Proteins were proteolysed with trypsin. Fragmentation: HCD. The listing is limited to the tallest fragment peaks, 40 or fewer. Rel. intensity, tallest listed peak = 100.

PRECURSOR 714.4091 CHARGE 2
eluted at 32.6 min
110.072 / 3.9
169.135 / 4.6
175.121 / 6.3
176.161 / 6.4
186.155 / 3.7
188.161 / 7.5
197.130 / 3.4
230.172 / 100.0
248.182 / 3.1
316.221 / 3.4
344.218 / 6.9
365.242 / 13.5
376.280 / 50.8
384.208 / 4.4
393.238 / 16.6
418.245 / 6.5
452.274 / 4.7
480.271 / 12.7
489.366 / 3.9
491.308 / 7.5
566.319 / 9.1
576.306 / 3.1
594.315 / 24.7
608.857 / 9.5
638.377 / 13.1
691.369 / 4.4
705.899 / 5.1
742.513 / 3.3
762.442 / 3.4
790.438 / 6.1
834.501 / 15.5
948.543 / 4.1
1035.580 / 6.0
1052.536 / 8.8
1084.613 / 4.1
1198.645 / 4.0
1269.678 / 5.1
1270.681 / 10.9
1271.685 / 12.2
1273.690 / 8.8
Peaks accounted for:
- 376.28: y1+
- 491.31: y2+
- 638.38: y3+
- 834.50: y5+
- 948.54: y6+
- 1035.58: y7+
- 393.24: b1+
- 480.27: b2+
- 594.32: b3+
- 691.37: b4+
- 790.44: b5+
- 1052.54: b7+
- 576.31: b3-H2O+
- 365.24: a1+
- 452.27: a2+
- 566.32: a3+
- 762.44: a5+
- 705.90: precursor-NH3++
- 169.14: internal PV-CO
- 197.13: internal PV
- 230.17: intact tag
Call: (+229.16)-YSNPVFDK(+229.16)
Reliability: 99%
Modifications: a TMT 6/10/11-plex tag on the N-terminus and a TMT 6/10/11-plex tag on K8
Theoretical neutral mass: 1426.7862 Da
Bond coverage: 7 of 7
Observed mass: 1426.804 Da